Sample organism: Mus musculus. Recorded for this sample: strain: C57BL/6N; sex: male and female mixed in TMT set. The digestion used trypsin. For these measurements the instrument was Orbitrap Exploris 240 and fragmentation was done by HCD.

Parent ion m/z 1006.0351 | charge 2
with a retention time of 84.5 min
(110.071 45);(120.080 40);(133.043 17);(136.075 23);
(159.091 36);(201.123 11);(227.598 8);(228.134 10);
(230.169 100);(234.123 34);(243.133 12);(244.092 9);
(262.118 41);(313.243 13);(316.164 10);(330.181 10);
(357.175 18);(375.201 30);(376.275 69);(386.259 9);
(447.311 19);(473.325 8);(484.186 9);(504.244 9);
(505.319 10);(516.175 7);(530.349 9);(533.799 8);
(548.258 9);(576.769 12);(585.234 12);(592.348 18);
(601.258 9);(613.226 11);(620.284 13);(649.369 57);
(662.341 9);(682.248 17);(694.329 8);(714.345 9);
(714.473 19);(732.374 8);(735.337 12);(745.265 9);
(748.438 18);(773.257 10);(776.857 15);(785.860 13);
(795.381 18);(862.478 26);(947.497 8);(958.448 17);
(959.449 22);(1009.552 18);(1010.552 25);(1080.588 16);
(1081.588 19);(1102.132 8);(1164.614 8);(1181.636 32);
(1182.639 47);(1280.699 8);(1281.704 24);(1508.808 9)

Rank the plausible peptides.
NFLENLVTAFNVGSEK[+229.1629]
Confidence: near certain
Alternatives: -

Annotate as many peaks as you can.
230.169 → cleaved tag
376.275 → y1
649.369 → y4
1182.639 → y9 iso1
262.118 → b2
120.080 → F immonium
234.123 → a2
1181.636 → y9
375.201 → b3
862.478 → y6
1081.588 → y8 iso1
592.348 → y3
357.175 → int LEN
1009.552 → y7
748.438 → y5
1080.588 → y8
505.319 → y2
504.244 → b4
601.258 → b5-NH3
714.345 → b6-NH3
1164.614 → y9-NH3
1280.699 → y10

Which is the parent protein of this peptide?
Collagen alpha-1(XIV) chain (Col14a1, Q80X19), residues 180 to 195.